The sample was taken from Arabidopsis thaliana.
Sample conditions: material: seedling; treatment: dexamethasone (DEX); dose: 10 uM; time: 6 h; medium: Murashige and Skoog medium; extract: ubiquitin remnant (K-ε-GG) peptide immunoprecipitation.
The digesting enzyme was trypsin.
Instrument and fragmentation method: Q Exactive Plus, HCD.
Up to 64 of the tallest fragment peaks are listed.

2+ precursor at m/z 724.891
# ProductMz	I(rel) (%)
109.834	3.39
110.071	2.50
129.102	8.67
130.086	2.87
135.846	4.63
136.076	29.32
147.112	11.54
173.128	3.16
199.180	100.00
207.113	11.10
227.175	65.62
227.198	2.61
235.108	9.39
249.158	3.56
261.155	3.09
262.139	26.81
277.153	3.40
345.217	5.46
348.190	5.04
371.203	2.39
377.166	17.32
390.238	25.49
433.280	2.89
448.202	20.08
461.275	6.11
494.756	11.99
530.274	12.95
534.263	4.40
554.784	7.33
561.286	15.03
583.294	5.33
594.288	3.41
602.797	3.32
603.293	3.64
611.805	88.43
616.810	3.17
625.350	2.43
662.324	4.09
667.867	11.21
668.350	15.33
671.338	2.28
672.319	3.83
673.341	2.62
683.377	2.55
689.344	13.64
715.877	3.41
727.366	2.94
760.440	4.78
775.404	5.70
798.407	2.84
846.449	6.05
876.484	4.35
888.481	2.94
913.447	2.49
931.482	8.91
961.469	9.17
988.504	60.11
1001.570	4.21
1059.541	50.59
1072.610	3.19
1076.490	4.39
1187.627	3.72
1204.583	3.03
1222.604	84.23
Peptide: LIYAGK(gg)QLADDK (confidence 0.99)
Mods: a diglycine remnant of ubiquitin on K6 | Chemical formula: C64H105N17O21 | Theoretical neutral mass: 1447.7671 Da | Explained intensity: 87% | Cleavages seen: 11 of 11 | Precursor neutral mass: 1447.767 Da | Order not shown by the fragments: none
Peaks accounted for:
y1-H2O	129.102
y1-NH3	130.086
Imm-Y	136.076
y1	147.112
a2	199.180
int YA-CO	207.113
b2	227.175
int YA	235.108
int IY-CO	249.158
y2	262.139
int IY	277.153
int IYA	348.190
int K(gg)Q	371.203
y3	377.166
b3	390.238
a4	433.280
y4	448.202
b4	461.275
y8++	494.756
y9++	530.274
int YAGK(gg)	534.263
y5	561.286
y10-H2O++	602.797
y10-NH3++	603.293
y10++	611.805
y11++	668.350
y6-H2O	671.338
y6-NH3	672.319
y6	689.344
b6	760.440
y7	931.482
y8	988.504
b8	1001.570
y9	1059.541
b9	1072.610
y10-H2O	1204.583
y10	1222.604